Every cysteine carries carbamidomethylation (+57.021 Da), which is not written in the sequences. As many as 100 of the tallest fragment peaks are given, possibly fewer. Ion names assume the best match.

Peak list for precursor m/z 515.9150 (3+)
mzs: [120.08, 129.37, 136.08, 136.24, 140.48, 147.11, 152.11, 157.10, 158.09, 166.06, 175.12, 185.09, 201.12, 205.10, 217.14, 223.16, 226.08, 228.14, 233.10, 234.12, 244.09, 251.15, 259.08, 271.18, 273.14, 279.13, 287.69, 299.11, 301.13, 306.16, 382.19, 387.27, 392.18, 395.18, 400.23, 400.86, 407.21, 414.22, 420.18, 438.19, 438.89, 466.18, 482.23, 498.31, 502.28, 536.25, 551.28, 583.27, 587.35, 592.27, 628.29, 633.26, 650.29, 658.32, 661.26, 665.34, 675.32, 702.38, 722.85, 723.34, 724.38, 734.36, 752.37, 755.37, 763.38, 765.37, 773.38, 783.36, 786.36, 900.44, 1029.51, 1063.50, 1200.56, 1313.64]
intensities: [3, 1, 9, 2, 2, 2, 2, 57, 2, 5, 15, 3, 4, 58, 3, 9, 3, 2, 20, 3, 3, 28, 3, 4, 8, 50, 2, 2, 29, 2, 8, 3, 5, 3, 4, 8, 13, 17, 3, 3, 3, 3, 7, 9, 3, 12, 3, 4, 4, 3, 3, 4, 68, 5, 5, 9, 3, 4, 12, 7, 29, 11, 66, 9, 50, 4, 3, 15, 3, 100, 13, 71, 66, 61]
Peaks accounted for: y1+ +R at 175.12, y2+ +M at 306.16, y3+ +T at 407.21, y4+ +E at 536.25, y5+ +N at 650.29, y6+ +I at 763.38, y6++ at 382.19, y7+ +H at 900.44, y8+ +Y at 1063.50, y9+ +H at 1200.56, y9+++ at 400.86, y10+ +L at 1313.64, y11++ +M at 722.85, y11+++ at 482.23, b2+ +TM at 233.10, b6+ at 783.36, b6++ at 392.18, y1-NH3+ at 158.09, y5-NH3+ at 633.26, y9-NH3++ at 592.27, b5-H2O+ at 628.29, a2+ at 205.10, a6+ at 755.37, internal-LH-CO at 223.16, internal-NE-H2O at 226.08, internal-IN at 228.14, internal-NE at 244.09, internal-LH at 251.15, internal-HY-CO at 273.14, internal-HY at 301.13, internal-LHY at 414.22, internal-HYH at 438.19, internal-LHYH at 551.28, imm. Y at 136.08
Best hit: TMLHYHINETMR
Reliability: 0.99
Chemical formula: C66H104N20O19S2; Theoretical neutral mass: 1544.7228 Da; Error: +0.2 ppm; Matched intensity: 68%; Neutral mass: 1544.723 Da; Stretches of unproven order: none

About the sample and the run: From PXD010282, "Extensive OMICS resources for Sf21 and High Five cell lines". The study's record names Spodoptera frugiperda and Trichoplusia ni. Recorded for this sample: strain: High Five; material: cells; extract: tryptic peptides, high pH reversed-phase prefractionated; method: MaxQuant Andromeda peak list, HCD FTMS. Digestion protease: trypsin. Charge deconvolution was applied to those fragments whose charge was readable.